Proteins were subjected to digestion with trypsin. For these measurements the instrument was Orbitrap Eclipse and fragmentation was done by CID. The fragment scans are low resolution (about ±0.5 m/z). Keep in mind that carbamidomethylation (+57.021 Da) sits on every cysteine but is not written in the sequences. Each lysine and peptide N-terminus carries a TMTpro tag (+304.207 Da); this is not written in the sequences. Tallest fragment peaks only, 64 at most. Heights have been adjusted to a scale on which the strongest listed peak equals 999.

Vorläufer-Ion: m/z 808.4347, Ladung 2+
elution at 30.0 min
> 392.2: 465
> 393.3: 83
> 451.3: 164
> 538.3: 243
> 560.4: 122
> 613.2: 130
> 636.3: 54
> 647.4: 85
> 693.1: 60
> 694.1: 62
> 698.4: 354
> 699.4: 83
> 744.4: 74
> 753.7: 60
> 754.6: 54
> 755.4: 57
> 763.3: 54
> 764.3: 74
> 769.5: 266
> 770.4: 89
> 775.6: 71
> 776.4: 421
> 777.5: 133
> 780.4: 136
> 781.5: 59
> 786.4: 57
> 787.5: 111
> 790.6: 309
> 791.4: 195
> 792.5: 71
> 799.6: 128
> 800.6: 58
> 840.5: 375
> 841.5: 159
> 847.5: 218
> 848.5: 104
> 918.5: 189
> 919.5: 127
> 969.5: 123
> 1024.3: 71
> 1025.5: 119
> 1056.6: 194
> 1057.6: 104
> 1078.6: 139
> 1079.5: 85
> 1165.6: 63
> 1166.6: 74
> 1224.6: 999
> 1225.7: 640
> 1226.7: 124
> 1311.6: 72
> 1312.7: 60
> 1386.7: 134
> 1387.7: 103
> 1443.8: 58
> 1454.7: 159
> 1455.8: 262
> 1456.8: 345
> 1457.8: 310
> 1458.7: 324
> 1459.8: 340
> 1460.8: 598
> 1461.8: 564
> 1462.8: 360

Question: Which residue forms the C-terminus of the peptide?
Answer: Lysine (K).

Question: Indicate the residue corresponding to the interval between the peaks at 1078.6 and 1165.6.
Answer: The difference is 87.0, which corresponds to serine (S), residue mass 87.0.

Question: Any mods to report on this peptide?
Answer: No modifications to list.

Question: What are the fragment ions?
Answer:
392.2	b1
393.3	b1 M+1
451.3	y1
538.3	y2
560.4	b3
613.2	y9 2+
647.4	b4
698.4	y3
699.4	y3 M+1
769.5	y4
770.4	y4 M+1
776.4	b5
777.5	b5 M+1
799.6	precursor-H2O 2+
840.5	y5
841.5	y5 M+1
847.5	b6
848.5	b6 M+1
918.5	b7
919.5	b7 M+1
969.5	y6
1056.6	y7
1057.6	y7 M+1
1078.6	b8
1079.5	b8 M+1
1165.6	b9
1224.6	y9
1225.7	y9 M+1

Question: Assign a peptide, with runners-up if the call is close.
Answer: SPASEAACSK
Assignment confidence: very high, 99%

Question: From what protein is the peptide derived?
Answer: Reticulon-3 (RTN3, O95197), residues 575 to 584.